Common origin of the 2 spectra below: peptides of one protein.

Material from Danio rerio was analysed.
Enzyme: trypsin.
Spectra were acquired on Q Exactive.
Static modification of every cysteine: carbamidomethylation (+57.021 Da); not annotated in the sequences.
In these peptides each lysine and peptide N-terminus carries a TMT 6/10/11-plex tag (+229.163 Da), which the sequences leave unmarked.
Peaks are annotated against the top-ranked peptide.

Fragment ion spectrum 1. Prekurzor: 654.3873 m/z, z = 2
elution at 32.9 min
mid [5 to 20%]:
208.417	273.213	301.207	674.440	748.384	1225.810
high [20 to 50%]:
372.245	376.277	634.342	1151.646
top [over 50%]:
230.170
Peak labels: 376.28 [y1]; 674.44 [y4]; 301.21 [b1]; 372.25 [b2]; 634.34 [b4]; 748.38 [b5]; 273.21 [a1]; 230.17 [cleaved tag]
Candidate peptides:
1) AAFDNALK: almost certain, 99%

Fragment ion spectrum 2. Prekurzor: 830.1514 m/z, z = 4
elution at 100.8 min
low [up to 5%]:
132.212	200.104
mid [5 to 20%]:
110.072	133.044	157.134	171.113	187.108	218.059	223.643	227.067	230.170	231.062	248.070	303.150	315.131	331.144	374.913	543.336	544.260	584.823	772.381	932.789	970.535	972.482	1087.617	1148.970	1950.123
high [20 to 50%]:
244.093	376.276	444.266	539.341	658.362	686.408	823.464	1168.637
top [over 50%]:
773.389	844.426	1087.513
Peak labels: 376.28 [y1]; 539.34 [y2]; 686.41 [y3]; 823.46 [y4]; 970.54 [y5]; 1168.64 [y7]; 584.82 [y7(2+)]; 444.27 [b2]; 543.34 [b3]; 658.36 [b4]; 773.39 [b5]; 844.43 [b6]; 972.48 [b7]; 1087.51 [b8]; 171.11 [internal VA]; 200.10 [internal AQ]; 218.06 [internal CG]; 231.06 [internal DD]; 244.09 [internal QD]; 248.07 [internal SC]; 315.13 [internal DAQ]; 331.14 [internal LCG]; 110.07 [imm H]; 133.04 [imm C(cam)]; 230.17 [cleaved tag]
Candidate peptides:
1) VDVDDAQDVAALCGISCMPTFHFYK: almost certain, 99%

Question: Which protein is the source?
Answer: Thioredoxin (txnb, Q6DGI6).

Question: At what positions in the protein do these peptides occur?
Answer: AAFDNALK (9-16), VDVDDAQDVAALCGISCMPTFHFYK (59-83).

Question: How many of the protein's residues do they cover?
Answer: Coverage 31% (33/107 residues).